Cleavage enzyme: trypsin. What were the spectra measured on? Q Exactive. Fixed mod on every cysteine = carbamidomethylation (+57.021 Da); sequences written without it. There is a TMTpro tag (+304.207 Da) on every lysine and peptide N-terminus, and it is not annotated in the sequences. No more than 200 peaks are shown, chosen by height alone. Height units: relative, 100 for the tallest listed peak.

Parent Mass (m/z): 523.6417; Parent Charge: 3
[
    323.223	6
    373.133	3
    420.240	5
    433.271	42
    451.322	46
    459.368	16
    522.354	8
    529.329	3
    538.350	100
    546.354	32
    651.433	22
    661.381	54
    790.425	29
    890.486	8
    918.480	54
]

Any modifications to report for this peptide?
Negative.

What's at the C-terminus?
Lysine, symbol K.

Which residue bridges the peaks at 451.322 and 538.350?
Spacing 87.028 -> serine (S), residue mass 87.032.

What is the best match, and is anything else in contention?
1) QLDEQLSK: 99%

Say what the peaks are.
373.133 is internal DEQ, 433.271 is b1, 451.322 is y1, 529.329 is b2-NH3, 538.350 is y2, 546.354 is b2, 651.433 is y3, 661.381 is b3, 790.425 is b4, 890.486 is a5, 918.480 is b5

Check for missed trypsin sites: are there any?
There are none.

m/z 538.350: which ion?
The ion at m/z 538.350 is y2, corresponding to the last 2 residues (SK), charge 1+.

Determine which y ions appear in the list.
y1, y2 and y3.

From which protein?
Golgin subfamily A member 3 (GOLGA3, Q08378), residues 1271 to 1278.